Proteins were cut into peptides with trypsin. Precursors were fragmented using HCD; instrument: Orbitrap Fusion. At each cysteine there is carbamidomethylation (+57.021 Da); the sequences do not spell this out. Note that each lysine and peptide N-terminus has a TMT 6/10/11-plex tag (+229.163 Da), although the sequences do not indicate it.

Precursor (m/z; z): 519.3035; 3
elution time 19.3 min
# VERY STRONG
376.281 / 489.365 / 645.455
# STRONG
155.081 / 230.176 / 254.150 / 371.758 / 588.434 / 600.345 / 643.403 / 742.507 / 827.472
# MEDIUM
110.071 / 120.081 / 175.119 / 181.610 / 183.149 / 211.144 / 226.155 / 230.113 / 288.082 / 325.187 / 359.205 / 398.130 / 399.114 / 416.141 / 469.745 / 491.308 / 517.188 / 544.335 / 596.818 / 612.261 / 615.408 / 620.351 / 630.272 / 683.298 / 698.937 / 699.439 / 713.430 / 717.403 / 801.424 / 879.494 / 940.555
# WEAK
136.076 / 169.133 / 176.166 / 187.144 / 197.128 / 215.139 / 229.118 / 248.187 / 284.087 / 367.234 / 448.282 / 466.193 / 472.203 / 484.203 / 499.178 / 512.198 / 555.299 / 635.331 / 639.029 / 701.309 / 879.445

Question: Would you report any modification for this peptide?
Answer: None.

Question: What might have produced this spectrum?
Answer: ISNVPVPEDK
Conf.: 90%

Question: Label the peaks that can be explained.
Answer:
359.205 → y4++
376.281 → y1
491.308 → y2
544.335 → b3
615.408 → a4
620.351 → y3
643.403 → b4
717.403 → y4

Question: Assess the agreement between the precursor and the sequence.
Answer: m/z calculated: 519.3080. Resulting error: -8.8 ppm.

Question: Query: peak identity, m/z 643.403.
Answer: Assignment for m/z 643.403: b4, i.e. the first 4 residues (ISNV), charge 1+.

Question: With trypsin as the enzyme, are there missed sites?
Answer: There are none.

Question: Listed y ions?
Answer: y1, y2, y3 and y4.